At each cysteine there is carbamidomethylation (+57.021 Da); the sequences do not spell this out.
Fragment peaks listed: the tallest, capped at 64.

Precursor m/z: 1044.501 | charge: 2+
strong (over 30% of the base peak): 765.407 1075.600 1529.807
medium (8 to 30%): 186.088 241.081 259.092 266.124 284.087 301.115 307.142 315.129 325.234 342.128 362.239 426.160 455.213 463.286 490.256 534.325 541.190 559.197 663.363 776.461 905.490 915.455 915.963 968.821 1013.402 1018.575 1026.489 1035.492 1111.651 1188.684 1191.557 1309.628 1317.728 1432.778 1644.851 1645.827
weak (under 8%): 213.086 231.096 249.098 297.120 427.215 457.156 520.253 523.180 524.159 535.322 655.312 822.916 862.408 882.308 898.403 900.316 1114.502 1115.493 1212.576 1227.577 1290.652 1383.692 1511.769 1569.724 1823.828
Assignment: EEGQDPDEIGIELEATSKK [99%]
Matched intensity: 73%
Protein match: Scaffold attachment factor B2 (SAFB2, Q14151)
Taxon: Homo sapiens
Observed mass: 2086.987 Da
Fragment annotation: y14 = 1529.807; y10 = 1075.600; y14²⁺ = 765.407; y11 = 1188.684; b5-H2O = 541.190; p-H2O²⁺ = 1035.492; y8 = 905.490; b5 = 559.197; y12 = 1317.728; y5 = 534.325; y15 = 1644.851; int(PDE) = 342.128; y7 = 776.461; int(GQD) = 301.115; y17²⁺ iso1 = 915.963; y6 = 663.363; b9 = 1013.402; int(GQ) = 186.088; int(EGQ) = 315.129; b2-H2O = 241.081; y4 = 463.286; y17²⁺ = 915.455; y9 = 1018.575; y3 = 362.239; int(PDEI) = 455.213; b4-H2O = 426.160; b2 = 259.092; b8 = 900.316; y14-H2O = 1511.769; b8-H2O = 882.308; y15²⁺ = 822.916; int(DPDE) = 457.156; int(DP) = 213.086; a2 = 231.096; int(EGQ-H2O) = 297.120

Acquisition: The material is from Homo sapiens. Recorded for this sample: strain: U2OS; treatment: untreated; time: 0 h; extract: His10-SUMO-2 conjugate purification (denaturing). Proteolysis was carried out with trypsin. Fragmentation was carried out by HCD.